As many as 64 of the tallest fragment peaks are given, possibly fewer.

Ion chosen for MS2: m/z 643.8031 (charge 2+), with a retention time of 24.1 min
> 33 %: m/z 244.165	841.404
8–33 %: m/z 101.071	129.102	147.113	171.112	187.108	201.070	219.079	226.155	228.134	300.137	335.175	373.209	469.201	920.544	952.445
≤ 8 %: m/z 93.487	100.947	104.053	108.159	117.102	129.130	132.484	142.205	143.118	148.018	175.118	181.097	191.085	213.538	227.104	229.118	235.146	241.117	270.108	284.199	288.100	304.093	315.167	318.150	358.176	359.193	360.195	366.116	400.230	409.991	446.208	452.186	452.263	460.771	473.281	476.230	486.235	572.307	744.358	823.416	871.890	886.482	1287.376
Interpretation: MSVQPGDAQPEK
Probability correct: 95%
Close rivals: MSVQPGDAQEPK (prob. 5%)
PTMs: none; Elemental formula: C53H87N15O20S; Precursor error: -4.4 ppm
Peak annotations, taking the likeliest candidate: 147.11 is y1, 373.21 is y3, 572.31 is y5, 744.36 is y7, 841.40 is y8, 219.08 is b2, 318.15 is b3, 446.21 is b4, 129.10 is y1-H2O, 952.45 is y9-NH3, 476.23 is y9-H2O++, 201.07 is b2-H2O, 300.14 is b3-H2O, 191.09 is a2, 270.11 is int PGD, 315.17 is int SVQ, 101.07 is immonium Q, 104.05 is immonium M

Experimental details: Sample origin: Maribacter sp. MAR_2009_72. Recorded for this sample: strain: MAR_2009_72 (DSM 29384); material: cells; medium: HaHa_100V with 0.3 g/L casamino acids; treatment: galactose; dose: 2 g/L; time: harvest at OD600 0.25. Proteins were proteolysed with trypsin. Instrument: Q Exactive HF (fragmentation by HCD).